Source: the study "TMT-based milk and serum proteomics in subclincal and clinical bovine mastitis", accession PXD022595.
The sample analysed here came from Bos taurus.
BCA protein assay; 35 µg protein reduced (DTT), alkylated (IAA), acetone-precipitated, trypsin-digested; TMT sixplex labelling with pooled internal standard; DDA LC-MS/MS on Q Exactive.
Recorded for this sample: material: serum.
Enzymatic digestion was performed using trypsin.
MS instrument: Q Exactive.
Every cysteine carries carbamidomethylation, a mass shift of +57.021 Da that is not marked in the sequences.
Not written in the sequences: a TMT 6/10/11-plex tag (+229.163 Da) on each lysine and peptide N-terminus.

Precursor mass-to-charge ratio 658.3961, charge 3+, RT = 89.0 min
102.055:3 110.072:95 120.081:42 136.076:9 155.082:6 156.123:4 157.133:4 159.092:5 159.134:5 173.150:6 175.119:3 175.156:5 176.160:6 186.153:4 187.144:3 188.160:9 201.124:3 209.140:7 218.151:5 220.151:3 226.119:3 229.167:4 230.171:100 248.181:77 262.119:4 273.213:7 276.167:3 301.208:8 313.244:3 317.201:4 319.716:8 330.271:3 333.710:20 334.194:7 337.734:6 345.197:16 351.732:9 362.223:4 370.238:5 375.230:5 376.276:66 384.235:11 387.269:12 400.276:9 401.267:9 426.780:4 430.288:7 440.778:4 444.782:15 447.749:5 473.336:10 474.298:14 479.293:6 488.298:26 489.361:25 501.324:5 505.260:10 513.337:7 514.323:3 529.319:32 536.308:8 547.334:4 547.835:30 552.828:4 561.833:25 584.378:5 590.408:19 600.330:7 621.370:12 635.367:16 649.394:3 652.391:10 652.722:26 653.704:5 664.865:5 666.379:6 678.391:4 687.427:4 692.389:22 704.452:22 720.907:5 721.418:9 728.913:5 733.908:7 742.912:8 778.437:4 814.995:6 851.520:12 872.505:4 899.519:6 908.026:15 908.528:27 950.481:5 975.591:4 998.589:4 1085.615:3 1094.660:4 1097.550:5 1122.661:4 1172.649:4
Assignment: DKVSSFFNTLK
Confidence in the match: 0.99
Modifications: only the fixed ones
Calculated monoisotopic mass: 1972.1602 Da
Bond coverage: 10 of 10
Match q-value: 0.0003
Stretches of unproven order: none
Ions assigned:
intact tag: 230.171
y1+: 376.276
Imm-F: 120.081
b5++: 488.298
prec-NH3+++: 652.722
y2+: 489.361
b6++: 561.833
b8++: 692.389
y4+: 704.452
y3+: 590.408
b1+: 345.197
b7++: 635.367
b4++: 444.782
y5+: 851.520
prec-H2O+++: 652.391
b2++: 351.732
b3++: 401.267
b9++: 742.912
b9-H2O++: 733.908
b5-H2O++: 479.293
y10++: 814.995
b6-H2O++: 552.828
y4-NH3+: 687.427
b5+: 975.591
a6+: 1094.660
y8+: 1172.649
b6+: 1122.661
a1+: 317.201
y6+: 998.589
y7+: 1085.615